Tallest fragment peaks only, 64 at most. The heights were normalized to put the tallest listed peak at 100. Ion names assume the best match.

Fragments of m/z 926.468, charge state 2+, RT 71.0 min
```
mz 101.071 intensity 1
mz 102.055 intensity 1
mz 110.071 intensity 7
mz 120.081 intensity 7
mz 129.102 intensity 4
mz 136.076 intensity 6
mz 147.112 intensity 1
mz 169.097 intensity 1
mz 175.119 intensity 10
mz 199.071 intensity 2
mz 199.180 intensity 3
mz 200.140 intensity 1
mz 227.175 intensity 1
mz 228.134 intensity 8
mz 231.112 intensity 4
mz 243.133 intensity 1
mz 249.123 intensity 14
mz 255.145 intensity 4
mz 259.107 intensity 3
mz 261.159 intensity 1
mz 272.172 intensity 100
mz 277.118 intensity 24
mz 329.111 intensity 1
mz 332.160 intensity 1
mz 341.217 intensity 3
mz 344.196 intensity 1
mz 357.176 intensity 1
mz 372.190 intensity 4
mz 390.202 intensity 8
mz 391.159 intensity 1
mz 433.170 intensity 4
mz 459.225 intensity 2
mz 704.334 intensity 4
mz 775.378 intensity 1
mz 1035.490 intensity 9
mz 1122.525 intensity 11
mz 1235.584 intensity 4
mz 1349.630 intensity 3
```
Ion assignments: 175.119 y1 | 272.172 y2 | 704.334 y6 | 775.378 y7 | 1035.490 y9 | 1122.525 y10 | 1349.630 y12 | 277.118 b2 | 390.202 b3 | 255.145 y2-NH3 | 259.107 b2-H2O | 372.190 b3-H2O | 102.055 a1 | 249.123 a2 | 169.097 AP internal | 199.180 IL-CO internal | 200.140 LN-CO internal | 227.175 IL internal | 228.134 LN internal | 261.159 FI internal | 332.160 PYA internal | 341.217 ILN internal | 433.170 PYGD internal | 120.081 immonium F | 136.076 immonium Y
Rank 1: EFILNISPYAPYGDPR
Estimated confidence: 0.99
Mods: none; Chemical formula: C87H126N20O25; Explained intensity: 88%; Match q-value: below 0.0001; Measured neutral mass: 1850.921 Da; Order not fixed by the main ion series: E1-F2, N5-I6, P8-Y9, P11-D14

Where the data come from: The origin of the sample is Mus musculus. Sample details: strain: C57BL/6J; material: hippocampus; time: 7 days after status epilepticus induction. Proteolysis: trypsin. Instrument used: Q Exactive.